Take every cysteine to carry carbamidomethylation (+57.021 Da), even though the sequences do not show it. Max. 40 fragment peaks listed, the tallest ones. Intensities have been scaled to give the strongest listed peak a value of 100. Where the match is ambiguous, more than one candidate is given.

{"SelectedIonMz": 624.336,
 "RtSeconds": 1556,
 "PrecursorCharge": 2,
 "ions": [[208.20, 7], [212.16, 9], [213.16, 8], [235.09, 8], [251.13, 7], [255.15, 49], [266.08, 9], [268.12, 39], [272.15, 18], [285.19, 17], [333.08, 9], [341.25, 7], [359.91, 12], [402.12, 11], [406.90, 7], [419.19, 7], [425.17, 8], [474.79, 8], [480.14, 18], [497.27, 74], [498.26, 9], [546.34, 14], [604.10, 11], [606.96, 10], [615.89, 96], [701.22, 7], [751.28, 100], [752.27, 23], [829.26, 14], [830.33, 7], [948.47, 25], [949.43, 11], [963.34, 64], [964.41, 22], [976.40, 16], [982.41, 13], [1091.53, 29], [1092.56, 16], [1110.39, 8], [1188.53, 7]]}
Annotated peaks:
y2+	272.15
y3+	419.19
y5+	604.10
y6+	751.28
y8+	963.34
y9+	1091.53
y9++	546.34
b2+	285.19
b4+	497.27
b6+	701.22
b7+	829.26
b8+	976.40
y2-NH3+	255.15
y3-NH3+	402.12
b2-NH3+	268.12
b4-NH3+	480.14
a8+	948.47
b4+ isotope	498.26
y6+ isotope	752.27
b7+ isotope	830.33
y8+ isotope	964.41
y9+ isotope	1092.56
ID: RKPDFGQFPR
Assignment confidence: high
Chemical formula: C57H86N18O14
Calculated mass: 1246.6571 Da
Explained intensity: 71%
Bond coverage: 7 of 9
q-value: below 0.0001
Source protein: 1,4-dihydroxy-2-naphthoyl-CoA synthase (menB, P23966)
Protein positions: 260-269
Species: Bacillus subtilis
Neutral mass: 1246.657 Da
Order not shown by the fragments: P3-D4, P9-R10

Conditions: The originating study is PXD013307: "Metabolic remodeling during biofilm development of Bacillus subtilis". The sample was obtained from Bacillus subtilis subsp. subtilis NCIB 3610 = ATCC 6051 = DSM 10. Recorded for this sample: strain: NCIB 3610; material: pellicle biofilm cells; time: 28 h. Digest: trypsin. Fragmentation was done with HCD. Fragments were measured at unit resolution, so match them within 0.5 m/z.